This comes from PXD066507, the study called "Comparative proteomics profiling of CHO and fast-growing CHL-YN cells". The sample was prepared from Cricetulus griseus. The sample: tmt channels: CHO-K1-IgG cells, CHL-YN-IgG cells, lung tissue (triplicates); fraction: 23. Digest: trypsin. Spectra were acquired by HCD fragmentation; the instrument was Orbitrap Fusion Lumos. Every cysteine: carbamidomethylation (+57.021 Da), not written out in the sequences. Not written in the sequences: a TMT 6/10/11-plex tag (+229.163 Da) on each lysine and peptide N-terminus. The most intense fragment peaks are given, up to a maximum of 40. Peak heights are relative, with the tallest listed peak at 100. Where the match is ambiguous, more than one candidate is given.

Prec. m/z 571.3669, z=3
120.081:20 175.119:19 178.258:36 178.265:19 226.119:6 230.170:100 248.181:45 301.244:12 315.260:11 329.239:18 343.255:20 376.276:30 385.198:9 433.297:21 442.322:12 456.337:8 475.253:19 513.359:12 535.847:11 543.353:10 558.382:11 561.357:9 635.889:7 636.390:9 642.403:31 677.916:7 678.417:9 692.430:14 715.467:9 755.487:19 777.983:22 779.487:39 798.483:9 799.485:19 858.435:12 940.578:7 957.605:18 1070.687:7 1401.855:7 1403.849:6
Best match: VLAELPQSLRK
Confidence: confident
Modified residues: only the fixed ones; Theoretical neutral mass: 1711.0762 Da; Precursor mass error: +1.6 ppm; Cleavages seen: 6 of 10; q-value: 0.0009; Source protein: Ras-related protein Rab-34 (Rab34, A0A9J7K0Q7); Location: 12-22; Residues whose order the peaks leave open: P6-R10
Interpreted peaks:
376.276	y1 +K
957.605	y6
1070.687	y7 +L
535.847	y7++
635.889	y9++ +AE
692.430	y10++ +L
329.239	b1 +V
442.322	b2 +L
513.359	b3 +A
642.403	b4 +E
755.487	b5 +L
715.467	y4-NH3
940.578	y6-NH3
301.244	a1
230.170	intact tag
636.390	y9++ isotope